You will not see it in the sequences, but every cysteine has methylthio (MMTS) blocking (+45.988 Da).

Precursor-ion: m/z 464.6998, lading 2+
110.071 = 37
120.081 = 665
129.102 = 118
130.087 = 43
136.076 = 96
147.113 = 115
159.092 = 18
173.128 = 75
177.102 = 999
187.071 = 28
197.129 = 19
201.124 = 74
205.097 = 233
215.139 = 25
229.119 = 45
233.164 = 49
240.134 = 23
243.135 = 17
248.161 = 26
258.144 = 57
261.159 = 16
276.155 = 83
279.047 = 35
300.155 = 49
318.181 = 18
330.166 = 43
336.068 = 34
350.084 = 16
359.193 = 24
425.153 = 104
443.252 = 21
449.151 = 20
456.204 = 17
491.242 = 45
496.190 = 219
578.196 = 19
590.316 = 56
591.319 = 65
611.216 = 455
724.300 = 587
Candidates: {"GFLDACEK": "high"}
Mods: only the fixed ones
Molecular formula: C39H61N9O13S2
Theoretical neutral mass: 927.3830 Da
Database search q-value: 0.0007
Neutral mass: 927.385 Da
Order not fixed by the main ion series: G1-F2
Ion assignments: 147.113 [y1]; 276.155 [y2]; 425.153 [y3]; 496.190 [y4]; 611.216 [y5]; 724.300 [y6]; 205.097 [b2]; 318.181 [b3]; 129.102 [y1-18]; 130.087 [y1-17]; 258.144 [y2-18]; 177.102 [a2]; 187.071 [internal-DA]; 229.119 [internal-LD]; 233.164 [internal-FL-28]; 261.159 [internal-FL]; 279.047 [internal-CE]; 300.155 [internal-LDA]; 336.068 [internal-DAC]; 350.084 [internal-ACE]; 449.151 [internal-LDAC]; 120.081 [imm F]
Another precursor seems to contribute: TVELLSGVVDQTK, 3+, precursor 463.59. Ions: 201.124 [b2]; 248.161 [y2]; 330.166 [b3]; 443.252 [b4]; 491.242 [y4]; 590.316 [y5]

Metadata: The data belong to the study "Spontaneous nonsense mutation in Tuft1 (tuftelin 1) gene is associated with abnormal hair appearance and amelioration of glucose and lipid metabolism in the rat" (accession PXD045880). The sample analysed here came from Rattus norvegicus. Recorded for this sample: strain: BXH6 recombinant inbred; material: liver; genotype: wild type. The sample was digested using trypsin. These are HCD spectra acquired on Orbitrap Exploris 480.